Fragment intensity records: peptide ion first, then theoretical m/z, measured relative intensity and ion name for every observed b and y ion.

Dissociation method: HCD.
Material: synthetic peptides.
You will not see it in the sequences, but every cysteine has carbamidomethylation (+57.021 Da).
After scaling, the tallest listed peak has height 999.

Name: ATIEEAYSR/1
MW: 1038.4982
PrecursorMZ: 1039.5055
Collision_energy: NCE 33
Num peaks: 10
175.119 710 y1
262.151 177 y2
415.219 317 b4
425.214 169 y3
496.251 999 y4
544.261 431 b5
615.298 346 b6
625.294 813 y5
754.337 96 y6
867.421 119 y7

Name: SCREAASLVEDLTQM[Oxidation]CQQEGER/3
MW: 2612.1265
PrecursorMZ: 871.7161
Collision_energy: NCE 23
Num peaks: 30
175.119 375 y1
361.183 570 y3
438.206 180 b8²⁺
487.740 322 b9²⁺
490.226 544 y4
527.208 200 y8²⁺
591.237 250 y9²⁺
609.775 999 b11²⁺
618.284 373 y5
641.761 394 y10²⁺
666.317 175 b12²⁺
675.288 197 b6
698.303 168 y11²⁺
716.840 340 b13²⁺
746.343 190 y6
780.870 175 b14²⁺
854.387 788 b15²⁺
875.404 543 b8
906.373 654 y7
974.472 386 b9
1053.409 629 y8
1103.515 502 b10
1126.983 403 b19²⁺
1155.493 153 b20²⁺
1181.467 550 y9
1218.542 468 b11
1220.015 229 b21²⁺
1282.515 346 y10
1331.626 397 b12
1432.674 278 b13

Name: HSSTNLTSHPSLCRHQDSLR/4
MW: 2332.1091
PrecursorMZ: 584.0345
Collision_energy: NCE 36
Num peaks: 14
175.119 181 y1
225.098 191 b2
375.235 198 y3
456.898 86 y11³⁺
527.221 95 b5
575.268 143 b11²⁺
636.317 95 y10²⁺
640.305 58 b6
684.844 999 y11²⁺
753.373 126 y12²⁺
796.889 143 y13²⁺
828.385 88 b8
847.413 172 y14²⁺
903.955 74 y15²⁺

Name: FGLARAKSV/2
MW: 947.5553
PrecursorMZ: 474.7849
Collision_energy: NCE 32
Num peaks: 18
118.086 132 y1
205.097 262 b2
205.118 363 y2
318.181 56 b3
333.213 35 y3
372.729 187 b7²⁺
372.740 187 y7²⁺
401.251 311 y8²⁺
404.250 21 y4
416.245 353 b8²⁺
545.319 78 b5
560.352 97 y5
616.357 45 b6
631.389 465 y6
744.452 829 b7
744.473 829 y7
801.494 999 y8
831.484 40 b8

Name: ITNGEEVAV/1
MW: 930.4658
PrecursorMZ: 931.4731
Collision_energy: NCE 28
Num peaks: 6
215.139 146 b2
386.203 390 b4
515.246 591 b5
644.289 999 b6
743.357 884 b7
814.394 379 b8

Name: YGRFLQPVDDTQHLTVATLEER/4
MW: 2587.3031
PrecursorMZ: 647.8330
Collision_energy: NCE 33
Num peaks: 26
175.119 129 y1
304.162 79 y2
383.206 40 b6²⁺
409.224 51 y7²⁺
431.732 50 b7²⁺
433.204 54 y3
546.288 89 y4
584.820 50 y10²⁺
608.643 43 y16³⁺
637.346 159 b5
647.336 999 y5
647.999 105 b17³⁺
699.373 56 y12²⁺
718.373 170 y6
756.886 53 y13²⁺
765.404 340 b6
805.404 39 b21³⁺
814.400 273 y14²⁺
817.441 76 y7
862.457 68 b7
863.934 123 y15²⁺
912.460 269 y16²⁺
918.489 255 y8
961.525 31 b8
1031.573 120 y9
1168.632 85 y10

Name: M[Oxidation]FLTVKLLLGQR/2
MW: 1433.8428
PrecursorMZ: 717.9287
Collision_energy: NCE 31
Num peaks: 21
175.119 363 y1
295.111 616 b2
303.178 46 y2
360.199 347 y3
408.195 683 b3
414.277 68 y7²⁺
473.283 333 y4
509.243 181 b4
514.335 153 y9²⁺
570.877 423 y10²⁺
586.367 484 y5
608.311 45 b5
644.411 82 y11²⁺
699.451 757 y6
827.546 999 y7
849.490 80 b7
926.615 650 y8
962.574 50 b8
1027.662 975 y9
1140.746 382 y10
1287.815 50 y11

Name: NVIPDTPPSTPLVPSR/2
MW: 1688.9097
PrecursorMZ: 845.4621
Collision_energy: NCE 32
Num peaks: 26
175.119 16 y1
214.119 893 b2
262.151 5 y2
327.203 279 b3
359.204 278 y3
424.255 4 b4
458.272 22 y4
477.274 39 y9²⁺
525.801 680 y10²⁺
571.356 6 y5
576.325 43 y11²⁺
640.330 14 b6
668.409 169 y6
682.364 110 y13²⁺
738.906 51 y14²⁺
769.457 33 y7
856.489 39 y8
953.541 222 y9
1022.515 5 b10
1050.594 487 y10
1119.568 4 b11
1151.642 254 y11
1232.652 4 b12
1266.669 54 y12
1363.722 999 y13
1476.806 23 y14

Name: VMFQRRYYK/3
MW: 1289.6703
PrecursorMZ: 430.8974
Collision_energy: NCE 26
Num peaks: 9
147.113 65 y1
231.116 24 b2
310.176 8 y2
393.224 10 y5²⁺
409.726 15 b6²⁺
457.254 21 y6²⁺
491.258 16 b7²⁺
530.788 520 y7²⁺
596.308 999 y8²⁺

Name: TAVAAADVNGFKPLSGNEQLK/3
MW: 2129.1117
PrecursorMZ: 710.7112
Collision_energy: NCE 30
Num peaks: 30
147.113 64 y1
173.092 736 b2
260.197 67 y2
272.160 347 b3
343.198 111 b4
388.255 40 y3
414.235 33 b5
485.272 13 b6
493.269 41 y9²⁺
517.298 12 y4
557.317 36 y10²⁺
600.299 18 b7
659.362 27 y12²⁺
688.362 50 y6
699.367 17 b8
716.383 121 y13²⁺
765.917 147 y14²⁺
775.394 63 y7
823.431 210 y15²⁺
858.949 457 y16²⁺
888.479 19 y8
894.468 721 y17²⁺
929.987 999 y18²⁺
979.521 417 y19²⁺
985.531 465 y9
1015.039 32 y20²⁺
1113.626 68 y10
1260.695 23 y11
1317.716 47 y12
1431.759 45 y13

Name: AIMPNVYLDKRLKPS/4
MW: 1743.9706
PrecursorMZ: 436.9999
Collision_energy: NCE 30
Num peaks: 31
106.050 22 y1
185.128 280 b2
203.103 553 y2
243.497 10 y6³⁺
316.169 43 b3
331.198 31 y3
364.742 999 y6²⁺
373.889 32 y9³⁺
413.222 15 b4
422.256 60 y7²⁺
444.282 12 y4
444.926 10 y11³⁺
472.267 45 b12³⁺
477.277 614 y12³⁺
478.798 255 y8²⁺
520.957 140 y13³⁺
527.265 37 b5
560.330 563 y9²⁺
600.383 29 y5
609.864 266 y10²⁺
626.333 45 b6
666.885 372 y11²⁺
707.897 38 b12²⁺
715.412 536 y12²⁺
728.478 103 y6
780.932 8 y13²⁺
843.505 81 y7
956.589 54 y8
1119.652 59 y9
1218.720 11 y10
1332.763 6 y11

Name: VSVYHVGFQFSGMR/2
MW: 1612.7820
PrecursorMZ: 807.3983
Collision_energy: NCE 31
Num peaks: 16
175.119 137 y1
187.108 55 b2
286.176 63 b3
583.282 415 y10²⁺
586.298 289 b5
597.281 58 y5
664.814 194 y11²⁺
685.367 210 b6
714.348 53 y12²⁺
725.340 58 y6
757.864 111 y13²⁺
872.408 83 y7
929.430 999 y8
1028.498 684 y9
1165.557 370 y10
1328.620 140 y11